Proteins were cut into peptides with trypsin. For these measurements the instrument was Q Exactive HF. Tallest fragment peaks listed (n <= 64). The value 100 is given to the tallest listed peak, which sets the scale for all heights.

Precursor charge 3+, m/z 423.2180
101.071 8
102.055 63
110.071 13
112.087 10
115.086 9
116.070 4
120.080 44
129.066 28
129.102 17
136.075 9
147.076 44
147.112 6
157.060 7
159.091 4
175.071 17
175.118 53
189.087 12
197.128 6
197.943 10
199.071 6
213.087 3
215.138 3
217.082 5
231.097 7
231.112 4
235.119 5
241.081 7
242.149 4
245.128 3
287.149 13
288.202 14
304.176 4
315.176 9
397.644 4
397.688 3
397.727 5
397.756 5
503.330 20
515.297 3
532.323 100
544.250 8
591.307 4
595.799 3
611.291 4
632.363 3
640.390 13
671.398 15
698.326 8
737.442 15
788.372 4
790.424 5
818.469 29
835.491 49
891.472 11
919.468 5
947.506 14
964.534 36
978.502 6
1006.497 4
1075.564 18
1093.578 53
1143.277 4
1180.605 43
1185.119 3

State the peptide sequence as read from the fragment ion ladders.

The precursor at m/z 423.2180 with charge 3+ has a neutral mass of 1266.632 Da.

y series, reading in from the C-terminus, initial value water plus a proton (19.018):
y1 175.118: +156.100 = R
y2 288.202: +113.084 = L/I
y4 532.323: +244.121 = possibly F + P, or L/I + M (order not shown)
y6 835.491: +303.168 = possibly F + R (order not shown)
y7 964.534: +129.043 = E
y8 1093.578: +129.044 = E
y9 1180.605: +87.027 = S
Going from the last y ion to the whole peptide (MH+): 87.03 = S

What the steps support is SSEE[303.168 Da][244.121 Da]LR; they leave the rest open. L = Leu or Ile.

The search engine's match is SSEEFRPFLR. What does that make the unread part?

FR weighs 303.170, for the gap of 303.168.
PF weighs 244.121, for the gap of 244.121.
Peptide mass: 1266.636 Da (calculated).

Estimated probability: 0.99
Ions assigned:
immonium E 102.055
immonium R-NH3 112.087
immonium F 120.080
a2 147.076
b2-H2O 157.060
b2 175.071
y1 175.118
int SE-CO 189.087
int SE-H2O 199.071
int SE 217.082
int PF 245.128
y2 288.202
int FR 304.176
y4-NH3 515.297
y4 532.323
y5-NH3 671.398
y6-NH3 818.469
y6 835.491
y7-NH3 947.506
y7 964.534
y8-H2O 1075.564
y8 1093.578
y9 1180.605